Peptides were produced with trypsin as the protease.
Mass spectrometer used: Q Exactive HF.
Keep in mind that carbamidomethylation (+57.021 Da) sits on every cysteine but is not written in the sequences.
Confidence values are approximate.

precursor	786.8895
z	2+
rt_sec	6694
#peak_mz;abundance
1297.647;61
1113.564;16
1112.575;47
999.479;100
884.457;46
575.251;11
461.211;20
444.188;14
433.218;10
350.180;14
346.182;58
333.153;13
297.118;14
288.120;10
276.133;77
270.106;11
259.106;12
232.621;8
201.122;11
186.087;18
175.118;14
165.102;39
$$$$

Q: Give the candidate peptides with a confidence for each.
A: FQGQIDVPLNDNGR
Estimated confidence: 0.99

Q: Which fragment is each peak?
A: 999.479 is y9 | 276.133 is b2 | 1297.647 is y12 | 346.182 is y3 | 1112.575 is b10 | 884.457 is y8 | 461.211 is b4 | 186.087 is QG internal | 175.118 is y1 | 444.188 is b4-NH3 | 333.153 is b3 | 259.106 is b2-NH3 | 575.251 is y5 | 433.218 is a4